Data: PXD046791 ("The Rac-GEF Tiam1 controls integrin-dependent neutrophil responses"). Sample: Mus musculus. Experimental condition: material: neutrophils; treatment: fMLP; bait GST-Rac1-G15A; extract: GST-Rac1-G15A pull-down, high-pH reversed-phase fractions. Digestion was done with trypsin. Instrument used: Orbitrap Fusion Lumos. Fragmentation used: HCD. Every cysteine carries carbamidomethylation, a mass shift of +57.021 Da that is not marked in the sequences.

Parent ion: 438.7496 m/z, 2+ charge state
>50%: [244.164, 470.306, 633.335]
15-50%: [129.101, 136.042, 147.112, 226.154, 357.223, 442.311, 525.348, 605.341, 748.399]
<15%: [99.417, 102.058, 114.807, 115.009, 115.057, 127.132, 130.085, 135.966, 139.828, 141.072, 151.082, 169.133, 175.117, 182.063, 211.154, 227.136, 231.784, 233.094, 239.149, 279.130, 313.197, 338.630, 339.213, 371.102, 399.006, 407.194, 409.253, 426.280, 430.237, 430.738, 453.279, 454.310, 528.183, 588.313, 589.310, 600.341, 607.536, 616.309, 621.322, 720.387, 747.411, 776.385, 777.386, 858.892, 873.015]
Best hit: RVTIM[Dioxidation]PK
Est. probability: 90%
Formula: C37H69N11O11S
Calculated monoisotopic mass: 875.4899 Da
Intensity explained: 70%
Bonds covered: 6 of 6
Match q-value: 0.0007
Observed mass: 875.485 Da
Labelled peaks: 129.101 y1-18 | 130.085 y1-17 | 147.112 y1 | 226.154 y2-18 | 227.136 y2-17 | 239.149 b2-17 | 244.164 y2 | 339.213 b3-18 | 357.223 b3 | 407.194 y3 | 430.237 p-17^2+ | 442.311 a4 | 453.279 b4-17 | 470.306 b4 | 605.341 a5 | 616.309 b5-17 | 621.322 y5 | 633.335 b5 | 720.387 y6